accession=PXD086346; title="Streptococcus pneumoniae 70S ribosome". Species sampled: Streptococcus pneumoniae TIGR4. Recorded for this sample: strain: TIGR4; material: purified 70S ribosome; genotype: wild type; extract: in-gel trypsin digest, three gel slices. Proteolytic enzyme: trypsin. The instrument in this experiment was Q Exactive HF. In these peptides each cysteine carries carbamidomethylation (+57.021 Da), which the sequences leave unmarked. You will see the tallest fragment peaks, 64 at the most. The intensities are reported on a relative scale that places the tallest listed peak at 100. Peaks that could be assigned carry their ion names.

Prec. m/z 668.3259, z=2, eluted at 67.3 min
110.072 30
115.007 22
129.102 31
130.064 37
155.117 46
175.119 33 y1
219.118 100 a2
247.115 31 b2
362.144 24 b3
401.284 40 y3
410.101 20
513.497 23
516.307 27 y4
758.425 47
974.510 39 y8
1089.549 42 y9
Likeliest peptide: M[Oxidation]VDTDIEDIIR (confidence 99%)
PTMs: oxidation on M1 | Elemental formula: C55H94N14O22S | Monoisotopic mass: 1334.6388 Da | Mass error: -1.1 ppm | Intensity explained: 57% | Backbone bonds with an ion: 5 of 10 | Protein: ABC transporter, ATP-binding protein (SP_0636, A0A0H2UP49) | Taxon: Streptococcus pneumoniae | Precursor neutral mass: 1334.637 Da | Order not shown by the fragments: M1-V2, T4-E7